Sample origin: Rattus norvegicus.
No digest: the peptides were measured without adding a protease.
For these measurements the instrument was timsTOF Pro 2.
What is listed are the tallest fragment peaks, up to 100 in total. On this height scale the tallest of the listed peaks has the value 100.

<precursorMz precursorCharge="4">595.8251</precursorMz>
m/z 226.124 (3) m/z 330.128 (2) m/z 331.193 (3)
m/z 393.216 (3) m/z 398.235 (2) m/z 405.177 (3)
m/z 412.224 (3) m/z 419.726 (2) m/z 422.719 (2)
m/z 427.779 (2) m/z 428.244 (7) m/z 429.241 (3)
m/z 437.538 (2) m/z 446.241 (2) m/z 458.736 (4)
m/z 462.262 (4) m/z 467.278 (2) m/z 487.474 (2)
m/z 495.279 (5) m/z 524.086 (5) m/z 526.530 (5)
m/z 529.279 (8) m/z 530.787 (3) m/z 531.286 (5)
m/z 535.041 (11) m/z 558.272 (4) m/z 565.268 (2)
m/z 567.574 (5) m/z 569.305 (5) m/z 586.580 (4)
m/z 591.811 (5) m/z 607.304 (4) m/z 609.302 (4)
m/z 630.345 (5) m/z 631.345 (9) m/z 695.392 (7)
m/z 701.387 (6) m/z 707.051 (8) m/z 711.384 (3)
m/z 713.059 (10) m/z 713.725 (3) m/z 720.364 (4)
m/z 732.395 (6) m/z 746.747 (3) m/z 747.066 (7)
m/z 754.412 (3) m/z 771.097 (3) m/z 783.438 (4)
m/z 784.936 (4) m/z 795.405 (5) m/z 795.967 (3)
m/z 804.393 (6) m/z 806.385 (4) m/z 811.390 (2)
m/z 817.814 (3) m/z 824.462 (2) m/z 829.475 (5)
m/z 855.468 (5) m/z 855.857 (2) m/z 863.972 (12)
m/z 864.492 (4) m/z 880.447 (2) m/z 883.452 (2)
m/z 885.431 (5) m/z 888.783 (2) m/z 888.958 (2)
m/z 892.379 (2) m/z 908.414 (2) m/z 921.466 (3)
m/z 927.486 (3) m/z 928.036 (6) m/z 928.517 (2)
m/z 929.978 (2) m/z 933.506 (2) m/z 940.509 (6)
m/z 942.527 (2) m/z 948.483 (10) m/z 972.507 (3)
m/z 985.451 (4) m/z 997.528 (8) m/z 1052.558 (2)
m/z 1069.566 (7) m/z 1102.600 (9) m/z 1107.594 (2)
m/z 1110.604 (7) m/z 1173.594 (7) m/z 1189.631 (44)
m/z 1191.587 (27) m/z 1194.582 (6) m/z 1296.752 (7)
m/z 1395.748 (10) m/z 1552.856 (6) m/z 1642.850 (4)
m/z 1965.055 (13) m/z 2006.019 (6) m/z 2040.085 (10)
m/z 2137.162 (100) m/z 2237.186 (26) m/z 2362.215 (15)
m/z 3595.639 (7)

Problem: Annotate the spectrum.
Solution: 226.124 (b3-18), 331.193 (y3), 398.235 (int. PAKT), 428.244 (y4), 429.241 (y4 iso1), 529.279 (y5), 535.041 (y21(4+)), 569.305 (int. PGQKGT), 630.345 (y6), 711.384 (b8), 713.059 (b22(3+)), 732.395 (y14-18(2+)), 746.747 (y22(3+)), 784.936 (y15(2+)), 795.405 (b9-17), 829.475 (y8), 855.468 (y17-17(2+)), 863.972 (y17(2+)), 928.036 (y18(2+)), 1110.604 (y22-18(2+)), 1296.752 (y12), 1965.055 (y19-18), 2040.085 (y20), 2137.162 (b22)

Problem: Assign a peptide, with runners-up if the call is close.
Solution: AATPGQKGTSNATRIPAKTTPSPK
Certainty: 99%